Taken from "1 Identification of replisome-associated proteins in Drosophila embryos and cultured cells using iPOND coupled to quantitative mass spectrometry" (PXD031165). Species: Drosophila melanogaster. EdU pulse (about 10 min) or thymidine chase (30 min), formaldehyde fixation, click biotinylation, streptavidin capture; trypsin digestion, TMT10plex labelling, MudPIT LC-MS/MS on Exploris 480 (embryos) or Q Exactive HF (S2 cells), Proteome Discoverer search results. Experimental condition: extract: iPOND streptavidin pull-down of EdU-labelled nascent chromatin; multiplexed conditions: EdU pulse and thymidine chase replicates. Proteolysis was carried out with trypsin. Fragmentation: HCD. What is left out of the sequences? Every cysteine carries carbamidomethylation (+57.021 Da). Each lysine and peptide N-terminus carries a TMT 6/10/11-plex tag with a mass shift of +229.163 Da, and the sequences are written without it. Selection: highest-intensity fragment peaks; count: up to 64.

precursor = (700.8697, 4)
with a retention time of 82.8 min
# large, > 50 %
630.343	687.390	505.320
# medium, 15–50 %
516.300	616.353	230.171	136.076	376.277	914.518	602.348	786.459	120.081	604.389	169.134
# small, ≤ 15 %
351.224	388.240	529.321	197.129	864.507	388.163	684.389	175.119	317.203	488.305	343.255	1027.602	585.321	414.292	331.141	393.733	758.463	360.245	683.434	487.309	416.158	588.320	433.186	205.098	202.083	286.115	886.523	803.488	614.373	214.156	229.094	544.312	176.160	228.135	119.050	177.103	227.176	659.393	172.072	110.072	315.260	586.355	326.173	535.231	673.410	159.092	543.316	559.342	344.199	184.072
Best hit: IASDAVQIFGGNGFNSEYPVEK
Assignment confidence: secure
Runners-up: none in contention
Theoretical neutral mass: 2799.4485 Da | Error: +0.4 ppm | Share of listed intensity explained: 61% | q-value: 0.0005 | Source protein: Medium-chain specific acyl-CoA dehydrogenase, mitochondrial (Mcad, Q9VSA3) | Location: 364-385 | Precursor neutral mass: 2799.450 Da
Labelled peaks: 376.28 [y1+] | 505.32 [y2+] | 604.39 [y3+] | 351.22 [y4++] | 864.51 [y5+] | 343.26 [b1+] | 414.29 [b2+] | 616.35 [b4+] | 687.39 [b5+] | 786.46 [b6+] | 914.52 [b7+] | 1027.60 [b8+] | 487.31 [y2-H2O+] | 683.43 [y4-H2O+] | 315.26 [a1+] | 659.39 [a5+] | 758.46 [a6+] | 886.52 [a7+] | 169.13 [PV-CO internal] | 172.07 [GN internal] | 177.10 [FG-CO internal] | 184.07 [NS-H2O internal] | 197.13 [PV internal] | 202.08 [NS internal] | 205.10 [FG internal] | 228.14 [VQ internal] | 229.09 [GGN internal] | 286.12 [GGNG internal] | 326.17 [PVE internal] | 433.19 [NGFN internal] | 120.08 [immonium F] | 136.08 [immonium Y] | 230.17 [cleaved tag]